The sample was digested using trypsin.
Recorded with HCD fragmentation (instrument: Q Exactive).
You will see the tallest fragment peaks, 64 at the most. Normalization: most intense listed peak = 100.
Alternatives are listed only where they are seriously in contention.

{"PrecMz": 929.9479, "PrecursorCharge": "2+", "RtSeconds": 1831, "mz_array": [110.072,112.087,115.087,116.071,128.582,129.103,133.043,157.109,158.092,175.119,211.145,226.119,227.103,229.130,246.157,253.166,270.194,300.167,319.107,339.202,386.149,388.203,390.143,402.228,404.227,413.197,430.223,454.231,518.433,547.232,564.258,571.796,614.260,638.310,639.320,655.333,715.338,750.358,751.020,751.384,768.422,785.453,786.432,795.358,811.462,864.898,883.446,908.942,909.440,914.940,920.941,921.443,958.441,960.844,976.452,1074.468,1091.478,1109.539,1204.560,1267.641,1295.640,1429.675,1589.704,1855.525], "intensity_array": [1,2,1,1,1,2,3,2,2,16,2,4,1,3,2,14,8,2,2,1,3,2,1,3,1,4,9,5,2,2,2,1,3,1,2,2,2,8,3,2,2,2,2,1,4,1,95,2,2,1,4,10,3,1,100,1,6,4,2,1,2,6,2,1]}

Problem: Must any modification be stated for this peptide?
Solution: Yes, the peptide is modified: carbamidomethylation on C3 and carbamidomethylation on C12.

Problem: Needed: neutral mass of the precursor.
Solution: 1857.881 Da, from (m/z − 1.00728) × 2.

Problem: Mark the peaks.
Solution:
y9	976.452
b7	883.446
y1	175.119
b2-NH3	253.166
precursor-NH3++	921.443
b3	430.223
y7	750.358
b2	270.194
y13	1429.675
y10	1091.478
internal PQLD	454.231
b3-NH3	413.197
precursor-H2O++	920.941
internal PQ	226.119
b9	1109.539
y9-H2O	958.441
internal C[Carbamidomethyl]PQ	386.149
a3	402.228
C(cam) immonium	133.043
y2-NH3	229.130
y1-NH3	158.092
R-NH3 immonium	112.087
b11-H2O++	639.320
b11	1295.640
b6	768.422
y13++	715.338
y14	1589.704
y3-NH3	300.167
b5	655.333
y5	564.258
y11	1204.560
y2	246.157
y1-H2O	157.109
y5-NH3	547.232
internal C[Carbamidomethyl]SA	319.107
y14++	795.358
internal PE	227.103
internal C[Carbamidomethyl]SAA	390.143
y15-NH3++	864.898
a11	1267.641
y4	404.227
internal PQL	339.202
b5-NH3	638.310

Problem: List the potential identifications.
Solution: {"LRC[Carbamidomethyl]PQLDPESVC[Carbamidomethyl]SAAR": "99%"}

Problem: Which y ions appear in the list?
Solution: y1, y2, y4, y5, y7, y9, y10, y11, y13 and y14.

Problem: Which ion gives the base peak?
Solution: m/z 976.452 represents y9, namely the last 9 residues (PESVCSAAR), charge 1+.

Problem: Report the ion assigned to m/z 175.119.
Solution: m/z 175.119, ion y1, the last residue (R), charge 1+.

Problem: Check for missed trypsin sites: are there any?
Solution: 1, on the C-terminal side of R2.